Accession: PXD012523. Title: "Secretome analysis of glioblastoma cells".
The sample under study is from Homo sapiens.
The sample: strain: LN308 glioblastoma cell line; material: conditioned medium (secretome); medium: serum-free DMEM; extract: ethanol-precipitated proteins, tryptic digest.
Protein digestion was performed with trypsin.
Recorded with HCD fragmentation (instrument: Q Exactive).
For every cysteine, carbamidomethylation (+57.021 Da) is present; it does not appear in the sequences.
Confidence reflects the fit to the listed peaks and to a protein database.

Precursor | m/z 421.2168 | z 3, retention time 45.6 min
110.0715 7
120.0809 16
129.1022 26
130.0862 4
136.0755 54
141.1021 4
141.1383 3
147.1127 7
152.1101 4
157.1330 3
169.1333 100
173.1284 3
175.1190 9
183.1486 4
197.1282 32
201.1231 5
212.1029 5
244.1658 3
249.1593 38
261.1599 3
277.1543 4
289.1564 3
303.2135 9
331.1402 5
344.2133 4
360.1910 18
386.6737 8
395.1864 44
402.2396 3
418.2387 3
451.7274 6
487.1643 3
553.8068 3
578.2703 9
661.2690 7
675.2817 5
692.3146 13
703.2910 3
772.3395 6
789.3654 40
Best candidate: [+26.0157]-AVYLPNCDRK
Reliability: 85%
Other possibilities: other (15%)
Mass error: +0.1 ppm
Share of listed intensity explained: 83%
Cleavages seen: 8 of 9
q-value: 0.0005
Source protein: Insulin-like growth factor-binding protein 5 (IGFBP5, P24593)
Location: 213-222
Organism: Homo sapiens
Order not fixed by the main ion series: A1-V2
Peak labels:
110.0715 7 unknown
120.0809 16 unknown
129.1022 26 y1-H2O
130.0862 4 y1-NH3
136.0755 54 imm(Y)
141.1021 4 unknown
141.1383 3 unknown
147.1127 7 y1
152.1101 4 y2++
157.1330 3 unknown
169.1333 100 a2
173.1284 3 unknown
175.1190 9 unknown
183.1486 4 unknown
197.1282 32 b2
201.1231 5 unknown
212.1029 5 internal PN
244.1658 3 unknown
249.1593 38 internal YL-CO
261.1599 3 unknown
277.1543 4 internal YL
289.1564 3 unknown
303.2135 9 y2
331.1402 5 unknown
344.2133 4 unknown
360.1910 18 b3
386.6737 8 y6-NH3++
395.1864 44 y6++
402.2396 3 unknown
418.2387 3 y3
451.7274 6 y7++
487.1643 3 unknown
553.8068 3 unknown
578.2703 9 y4
661.2690 7 unknown
675.2817 5 y5-NH3
692.3146 13 y5
703.2910 3 unknown
772.3395 6 y6-NH3
789.3654 40 y6